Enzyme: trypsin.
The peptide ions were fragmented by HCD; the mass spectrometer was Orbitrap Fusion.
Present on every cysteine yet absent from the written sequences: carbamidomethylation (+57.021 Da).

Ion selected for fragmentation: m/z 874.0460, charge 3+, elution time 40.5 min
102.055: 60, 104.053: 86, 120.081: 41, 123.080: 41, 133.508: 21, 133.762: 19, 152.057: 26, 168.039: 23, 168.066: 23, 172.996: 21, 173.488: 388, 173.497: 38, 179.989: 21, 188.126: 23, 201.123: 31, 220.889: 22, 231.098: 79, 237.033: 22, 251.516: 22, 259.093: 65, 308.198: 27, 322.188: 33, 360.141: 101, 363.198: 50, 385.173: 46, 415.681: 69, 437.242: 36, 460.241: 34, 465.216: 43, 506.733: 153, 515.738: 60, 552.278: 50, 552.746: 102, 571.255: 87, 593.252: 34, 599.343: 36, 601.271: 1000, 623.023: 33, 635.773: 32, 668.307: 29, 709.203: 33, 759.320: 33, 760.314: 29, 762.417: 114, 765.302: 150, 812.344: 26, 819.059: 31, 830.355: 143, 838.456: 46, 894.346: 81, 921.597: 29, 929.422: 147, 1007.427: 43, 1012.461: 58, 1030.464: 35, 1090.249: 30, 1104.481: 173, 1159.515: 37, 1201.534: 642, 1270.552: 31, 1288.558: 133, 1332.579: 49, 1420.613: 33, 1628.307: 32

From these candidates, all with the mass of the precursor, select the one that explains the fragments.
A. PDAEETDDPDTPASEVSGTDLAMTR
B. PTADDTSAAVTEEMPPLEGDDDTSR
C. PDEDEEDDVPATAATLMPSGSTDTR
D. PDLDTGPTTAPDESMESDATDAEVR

B, namely PTADDTSAAVTEEMPPLEGDDDTSR. The matched b and y ions number 1 for A, 17 for B, 0 for C and 0 for D.

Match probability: 99%
Ions assigned:
601.271,y11 2+
1201.534,y11
1104.481,y10
765.302,y7
929.422,b10
830.355,b9
1288.558,b13
552.746,y10 2+
360.141,int(TEE)
104.053,imm. M
894.346,y8
231.098,int(TE)
259.093,int(EE)
102.055,imm. E
1012.461,b11-H2O
363.198,y3
1332.579,y12
385.173,b4
1007.427,y9
1159.515,b12
437.242,int(PPLE)
1030.464,b11
593.252,y5
759.320,b8
1270.552,b13-H2O
201.123,int(VT)
308.198,int(PPL)
812.344,b9-H2O